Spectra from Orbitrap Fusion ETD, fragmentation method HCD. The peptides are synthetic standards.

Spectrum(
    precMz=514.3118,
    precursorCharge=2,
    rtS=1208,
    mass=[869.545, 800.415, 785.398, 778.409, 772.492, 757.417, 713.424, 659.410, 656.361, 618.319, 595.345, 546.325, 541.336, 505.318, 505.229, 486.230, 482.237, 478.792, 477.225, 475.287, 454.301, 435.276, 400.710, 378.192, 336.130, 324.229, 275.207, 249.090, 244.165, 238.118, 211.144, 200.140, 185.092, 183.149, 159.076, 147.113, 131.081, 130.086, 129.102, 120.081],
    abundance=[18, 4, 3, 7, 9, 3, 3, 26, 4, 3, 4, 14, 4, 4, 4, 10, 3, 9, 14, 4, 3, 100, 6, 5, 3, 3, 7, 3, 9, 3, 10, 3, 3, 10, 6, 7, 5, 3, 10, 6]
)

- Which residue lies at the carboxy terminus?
  Lysine (K).

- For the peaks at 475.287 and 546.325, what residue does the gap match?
  The peaks are 71.038 apart, matching alanine (A) with residue mass 71.037.

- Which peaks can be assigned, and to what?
  147.113 y(1), 275.207 y(2), 475.287 y(4), 546.325 y(5), 659.410 y(6), 772.492 y(7), 869.545 y(8), 435.276 y(8)(2+), 478.792 y(9)(2+), 159.076 b(2), 129.102 y(1)-H2O, 130.086 y(1)-NH3, 238.118 b(3)-H2O, 131.081 a(2), 183.149 internal PL-CO, 185.092 internal SP, 211.144 internal PL, 324.229 internal PLL, 595.345 internal PLLAAE

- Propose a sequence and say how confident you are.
  ASPLLAAEKK (prob. 0.99)